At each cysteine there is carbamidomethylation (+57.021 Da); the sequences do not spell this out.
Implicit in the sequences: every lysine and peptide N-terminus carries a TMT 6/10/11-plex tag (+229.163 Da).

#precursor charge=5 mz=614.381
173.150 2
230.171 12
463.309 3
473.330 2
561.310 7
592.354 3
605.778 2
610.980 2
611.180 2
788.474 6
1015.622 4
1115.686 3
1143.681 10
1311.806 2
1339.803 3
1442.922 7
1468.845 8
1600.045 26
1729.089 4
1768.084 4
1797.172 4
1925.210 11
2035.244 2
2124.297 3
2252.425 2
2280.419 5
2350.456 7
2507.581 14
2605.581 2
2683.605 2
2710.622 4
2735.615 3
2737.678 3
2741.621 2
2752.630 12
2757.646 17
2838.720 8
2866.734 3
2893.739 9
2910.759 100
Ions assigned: y2 +SK (463.31), y3 +E (592.35), y5 +PV (788.47), y8 +PKK (1600.05), y9 +E (1729.09), y11 +PV (1925.21), y14 +PKQ (2507.58), y16 +TE (2737.68), b3 +TTE (561.31), b5 +PK (1015.62), b6 +Q (1143.68), b8 +PV (1339.80), b9 +E (1468.85), b12 +PKK (2280.42), b15 +PVE (2605.58), y12-H2O (2035.24), a6 (1115.69), a8 (1311.81), a12 (2252.43), prec-NH3 5+ (610.98), tag ion (230.17), prec-NH3 5+ 13C (611.18)
Peptide matches:
  TTEPKQPVEPKKPVESK 0.99
Mods: only the fixed ones
Share of listed intensity explained: 41%
Bonds covered: 9 of 16
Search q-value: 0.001
From protein: G/T mismatch-specific thymine DNA glycosylase (TDG, Q13569)
Organism: Homo sapiens
Measured neutral mass: 3066.869 Da
Stretches of unproven order: T2-E3, P4-K5, P7-V8, P10-K12, P13-V14, S16-K17

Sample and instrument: Taxonomy: Homo sapiens. Sample details: strain: iPSC line with NKX2-1 GFP and SFTPC tdTomato reporters; material: iPSC-derived alveolar epithelial type 2 cells; genotype: doxycycline-inducible KRAS G12D in AAVS1; extract: whole proteome; tmt mix: doxycycline vs vehicle. Proteins were proteolysed with trypsin. For these measurements the instrument was Q Exactive HF-X. Multiply charged fragments may be listed at their singly charged m/z, since the data were charge-deconvoluted.